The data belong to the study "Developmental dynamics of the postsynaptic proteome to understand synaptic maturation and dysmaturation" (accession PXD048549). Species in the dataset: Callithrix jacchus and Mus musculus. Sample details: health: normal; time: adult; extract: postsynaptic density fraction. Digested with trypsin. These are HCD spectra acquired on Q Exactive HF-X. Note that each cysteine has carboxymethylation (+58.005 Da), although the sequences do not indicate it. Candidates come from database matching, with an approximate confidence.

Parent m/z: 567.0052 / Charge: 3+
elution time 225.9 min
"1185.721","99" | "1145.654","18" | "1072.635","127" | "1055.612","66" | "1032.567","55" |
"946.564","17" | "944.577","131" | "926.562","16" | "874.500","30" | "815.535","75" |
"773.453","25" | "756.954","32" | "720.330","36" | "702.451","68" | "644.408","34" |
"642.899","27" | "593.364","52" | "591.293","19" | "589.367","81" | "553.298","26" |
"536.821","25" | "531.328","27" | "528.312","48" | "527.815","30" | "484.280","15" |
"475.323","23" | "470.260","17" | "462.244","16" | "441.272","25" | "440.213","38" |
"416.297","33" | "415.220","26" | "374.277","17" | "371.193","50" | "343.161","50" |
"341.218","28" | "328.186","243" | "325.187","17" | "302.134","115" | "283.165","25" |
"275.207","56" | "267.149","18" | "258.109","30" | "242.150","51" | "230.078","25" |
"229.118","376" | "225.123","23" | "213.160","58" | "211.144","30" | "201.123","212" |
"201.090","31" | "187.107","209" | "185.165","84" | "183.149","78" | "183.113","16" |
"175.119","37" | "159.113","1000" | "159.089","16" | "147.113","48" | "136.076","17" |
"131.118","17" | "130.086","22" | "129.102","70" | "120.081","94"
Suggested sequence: SVDLVIQELINTVKK
Conf.: 99%
Modifications: none; Molecular formula: C76H135N19O24; Theoretical neutral mass: 1697.9927 Da; Precursor mass error: +0.6 ppm; Explained intensity: 81%; From protein: dynamin GTPase (DNM3, F7HY82); Taxon: Callithrix jacchus; Precursor neutral mass: 1697.994 Da; Residues the ladder does not order: S1-V2
Assigned peaks: 129.102: y1-H2O; 130.086: y1-NH3; 147.113: y1; 159.113: a2; 183.113: internal TV-H2O; 185.165: internal LV-CO; 187.107: b2; 201.123: internal TV; 213.160: internal LV; 229.118: internal DL; 242.150: internal IQ; 258.109: internal QE; 275.207: y2; 302.134: b3; 328.186: internal VDL; 341.218: internal VIQ; 371.193: internal IQE; 374.277: y3; 415.220: b4; 441.272: internal DLVI; 470.260: internal VIQE; 475.323: y4; 484.280: internal IQEL; 527.815: y9-H2O^2+; 528.312: y9-NH3^2+; 536.821: y9^2+; 589.367: y5; 593.364: y10^2+; 642.899: y11^2+; 702.451: y6; 756.954: y13^2+; 815.535: y7; 926.562: y8-H2O; 944.577: y8; 1055.612: y9-NH3; 1072.635: y9; 1185.721: y10